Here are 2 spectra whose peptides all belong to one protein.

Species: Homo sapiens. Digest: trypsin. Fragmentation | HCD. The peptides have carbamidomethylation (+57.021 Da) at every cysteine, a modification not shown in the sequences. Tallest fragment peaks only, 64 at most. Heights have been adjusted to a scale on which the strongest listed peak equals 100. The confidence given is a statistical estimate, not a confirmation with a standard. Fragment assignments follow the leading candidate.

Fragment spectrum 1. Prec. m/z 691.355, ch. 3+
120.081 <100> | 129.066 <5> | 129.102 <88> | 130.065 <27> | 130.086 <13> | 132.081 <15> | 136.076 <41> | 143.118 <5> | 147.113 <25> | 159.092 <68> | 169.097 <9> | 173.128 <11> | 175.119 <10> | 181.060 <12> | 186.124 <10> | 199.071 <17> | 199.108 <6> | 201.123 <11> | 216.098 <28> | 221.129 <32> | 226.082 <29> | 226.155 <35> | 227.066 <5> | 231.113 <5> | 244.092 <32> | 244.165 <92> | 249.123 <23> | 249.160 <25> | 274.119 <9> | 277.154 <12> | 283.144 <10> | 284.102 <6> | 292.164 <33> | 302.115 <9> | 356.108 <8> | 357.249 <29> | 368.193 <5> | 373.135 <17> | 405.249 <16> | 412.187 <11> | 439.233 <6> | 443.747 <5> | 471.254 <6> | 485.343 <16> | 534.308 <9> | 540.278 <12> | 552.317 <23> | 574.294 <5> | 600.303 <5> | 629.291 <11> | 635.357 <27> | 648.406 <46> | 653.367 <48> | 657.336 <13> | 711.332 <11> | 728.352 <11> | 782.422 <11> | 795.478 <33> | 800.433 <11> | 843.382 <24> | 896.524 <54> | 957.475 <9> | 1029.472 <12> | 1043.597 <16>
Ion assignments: 147.11 -> y1 | 244.17 -> y2 | 357.25 -> y3 | 485.34 -> y4 | 648.41 -> y5 | 795.48 -> y6 | 896.52 -> y7 | 1043.60 -> y8 | 244.09 -> b2 | 373.14 -> b3 | 629.29 -> b6 | 728.35 -> b7 | 843.38 -> b8 | 129.10 -> y1-H2O | 130.09 -> y1-NH3 | 226.16 -> y2-H2O | 226.08 -> b2-H2O | 227.07 -> b2-NH3 | 356.11 -> b3-NH3 | 711.33 -> b7-NH3 | 216.10 -> a2 | 186.12 -> internal GK | 221.13 -> internal FT-CO | 231.11 -> internal FT-H2O | 249.12 -> internal FT | 274.12 -> internal DW-CO | 292.16 -> internal YK | 302.12 -> internal DW | 405.25 -> internal YKL | 412.19 -> internal TFY | 439.23 -> internal FYK | 540.28 -> internal TFYK | 552.32 -> internal FYKL | 120.08 -> immonium F | 136.08 -> immonium Y | 159.09 -> immonium W
Proposed peptides:
1) NEEGKAVDWFTFYKLPK (99%)

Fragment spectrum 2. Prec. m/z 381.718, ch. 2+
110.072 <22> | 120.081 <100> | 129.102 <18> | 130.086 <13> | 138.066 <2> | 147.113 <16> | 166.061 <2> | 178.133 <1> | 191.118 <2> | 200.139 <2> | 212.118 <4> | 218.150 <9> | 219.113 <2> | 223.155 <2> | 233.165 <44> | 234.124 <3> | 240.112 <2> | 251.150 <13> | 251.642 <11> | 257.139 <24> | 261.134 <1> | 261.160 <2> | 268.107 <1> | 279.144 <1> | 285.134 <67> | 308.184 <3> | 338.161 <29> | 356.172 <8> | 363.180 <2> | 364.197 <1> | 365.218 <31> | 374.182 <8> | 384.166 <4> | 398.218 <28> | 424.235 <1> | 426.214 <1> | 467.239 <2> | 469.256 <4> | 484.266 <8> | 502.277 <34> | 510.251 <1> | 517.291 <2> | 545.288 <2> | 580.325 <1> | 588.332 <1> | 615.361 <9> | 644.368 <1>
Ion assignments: 147.11 -> y1 | 218.15 -> y2 | 365.22 -> y3 | 502.28 -> y4 | 251.64 -> y4++ | 615.36 -> y5 | 308.18 -> y5++ | 261.16 -> b2 | 398.22 -> b3 | 545.29 -> b4 | 129.10 -> y1-H2O | 130.09 -> y1-NH3 | 200.14 -> y2-H2O | 484.27 -> y4-H2O | 233.17 -> a2 | 517.29 -> a4 | 191.12 -> internal FA-CO | 219.11 -> internal FA | 223.16 -> internal LH-CO | 251.15 -> internal LH | 257.14 -> internal HF-CO | 285.13 -> internal HF | 356.17 -> internal HFA | 469.26 -> internal LHFA | 110.07 -> immonium H | 120.08 -> immonium F
Proposed peptides:
1) FLHFAK (98%)

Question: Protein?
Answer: Deoxyribonuclease-2-beta (DNASE2B, Q8WZ79).

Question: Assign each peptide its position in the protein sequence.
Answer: NEEGKAVDWFTFYKLPK (34-50), FLHFAK (237-242).

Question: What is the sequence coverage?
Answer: The covered part amounts to 23 of 361 residues (6%).